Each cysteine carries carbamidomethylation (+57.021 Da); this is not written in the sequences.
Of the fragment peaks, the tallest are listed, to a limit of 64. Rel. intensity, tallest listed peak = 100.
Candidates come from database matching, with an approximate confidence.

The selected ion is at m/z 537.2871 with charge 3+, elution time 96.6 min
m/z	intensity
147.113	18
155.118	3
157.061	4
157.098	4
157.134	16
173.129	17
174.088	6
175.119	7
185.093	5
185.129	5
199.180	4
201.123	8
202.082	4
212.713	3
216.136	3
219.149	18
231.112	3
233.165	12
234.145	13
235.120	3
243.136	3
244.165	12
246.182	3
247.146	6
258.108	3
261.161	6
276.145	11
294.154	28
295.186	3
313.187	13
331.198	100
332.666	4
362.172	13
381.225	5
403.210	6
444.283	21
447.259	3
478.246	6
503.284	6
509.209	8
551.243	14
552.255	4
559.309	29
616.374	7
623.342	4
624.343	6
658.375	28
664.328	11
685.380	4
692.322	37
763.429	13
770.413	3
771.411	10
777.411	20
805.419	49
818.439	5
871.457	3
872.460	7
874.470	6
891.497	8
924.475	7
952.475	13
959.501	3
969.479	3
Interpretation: EFQSLSVFIDSIPK
Estimated confidence: 85%
Competing matches: EFQSLSVFIDISPK - 5%
These differ by one swap of neighbours.
Modifications: none | Share of listed intensity explained: 19% | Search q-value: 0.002 | Protein's organism: Rattus norvegicus
Peaks accounted for under the best match:
147.113	18	y1+
155.118	3	?
157.061	4	?
157.098	4	?
157.134	16	?
173.129	17	?
174.088	6	?
175.119	7	?
185.093	5	?
185.129	5	?
199.180	4	?
201.123	8	?
202.082	4	?
212.713	3	?
216.136	3	?
219.149	18	?
231.112	3	?
233.165	12	?
234.145	13	?
235.120	3	?
243.136	3	?
244.165	12	y2+
246.182	3	?
247.146	6	?
258.108	3	?
261.161	6	?
276.145	11	?
294.154	28	?
295.186	3	?
313.187	13	?
331.198	100	?
332.666	4	?
362.172	13	?
381.225	5	?
403.210	6	?
444.283	21	y4+
447.259	3	int(LSVF)
478.246	6	?
503.284	6	y9++
509.209	8	?
551.243	14	?
552.255	4	?
559.309	29	y5+
616.374	7	?
623.342	4	?
624.343	6	?
658.375	28	?
664.328	11	a6+
685.380	4	?
692.322	37	b6+
763.429	13	?
770.413	3	?
771.411	10	?
777.411	20	?
805.419	49	?
818.439	5	?
871.457	3	?
872.460	7	?
874.470	6	?
891.497	8	?
924.475	7	?
952.475	13	?
959.501	3	?
969.479	3	?

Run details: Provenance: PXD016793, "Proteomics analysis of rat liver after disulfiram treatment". Species: Rattus norvegicus. The study asks how long-term dietary disulfiram changes the liver proteome in relation to its anti-obesity effects. Male Sprague-Dawley rats were fed standard diet alone or supplemented with a low or high dose of disulfiram for 12 weeks (8 per group). Livers were analysed by label-free proteomics. Recorded for this sample: strain: Sprague-Dawley; material: liver; treatment: disulfiram; dose: 100 mg/kg body weight; medium: standard diet; time: 12 weeks. The digestion used trypsin. Peptides were fragmented with HCD and the spectra were recorded on Q Exactive.